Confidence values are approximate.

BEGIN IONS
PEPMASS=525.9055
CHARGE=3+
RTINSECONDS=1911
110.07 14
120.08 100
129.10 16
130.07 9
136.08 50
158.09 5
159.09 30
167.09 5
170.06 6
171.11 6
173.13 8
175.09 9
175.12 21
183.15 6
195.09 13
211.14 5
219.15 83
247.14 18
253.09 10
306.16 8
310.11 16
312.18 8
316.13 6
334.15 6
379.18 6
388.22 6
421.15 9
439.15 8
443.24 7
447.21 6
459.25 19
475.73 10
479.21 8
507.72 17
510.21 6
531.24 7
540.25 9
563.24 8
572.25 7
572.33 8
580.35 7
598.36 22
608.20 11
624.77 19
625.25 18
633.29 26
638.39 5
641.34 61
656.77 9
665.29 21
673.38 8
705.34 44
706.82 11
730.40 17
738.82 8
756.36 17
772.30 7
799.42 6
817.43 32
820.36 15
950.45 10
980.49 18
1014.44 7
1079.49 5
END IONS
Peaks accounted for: 175.12 is y1+ +R, 379.18 is y3+ +GM[Oxidation], 705.34 is y6+ +PTQ, 820.36 is y7+ +D, 479.21 is y8++ +H, 1014.44 is y9+ +G, 507.72 is y9++, 572.25 is y10++ +E, 665.29 is y11++ +W, 738.82 is y12++ +F, 247.14 is b2+ +VF, 158.09 is y1-NH3+, 443.24 is y4-CH4SO+, 641.34 is y6-CH4SO+, 756.36 is y7-CH4SO+, 447.21 is y8-CH4SO++, 950.45 is y9-CH4SO+, 475.73 is y9-CH4SO++, 1079.49 is y10-CH4SO+, 540.25 is y10-CH4SO++, 563.24 is y10-H2O++, 633.29 is y11-CH4SO++, 656.77 is y11-NH3++, 706.82 is y12-CH4SO++, 219.15 is a2+, 167.09 is GH-CO internal, 195.09 is GH internal, 253.09 is HD internal, 306.16 is FW-CO internal, 310.11 is GHD internal, 316.13 is WE internal, 334.15 is FW internal, 439.15 is EGHD internal, 510.21 is WEGH internal, 110.07 is immonium H, 120.08 is immonium F, 159.09 is immonium W
Assignment: VFWEGHDPTQGM[Oxidation]R
Conf.: 0.99
Other candidates: n/a
Modified residues: oxidation on M12
Formula: C69H98N20O21S
Theoretical neutral mass: 1574.6936 Da
Mass error: +0.7 ppm
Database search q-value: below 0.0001
Protein: Peptide methionine sulfoxide reductase MsrA (msrA, Q0RCK0)
Position in protein: 120-132
Protein's organism: Frankia alni
Precursor neutral mass: 1574.695 Da
Likely interfering peptide: KTGTPLYSGTIFHR/3 at m/z 526.62, with 312.18 is y2+, 388.22 is b4+, 459.25 is y3+, 572.33 is y4+, 598.36 is b6+, 673.38 is y5+, 730.40 is y6+, 817.43 is y7+, 980.49 is y8+

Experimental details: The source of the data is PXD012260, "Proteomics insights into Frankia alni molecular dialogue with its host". Species of origin: Frankia alni ACN14a. Experimental condition: strain: ACN14a. Digestion was done with trypsin. Data were collected on Q Exactive.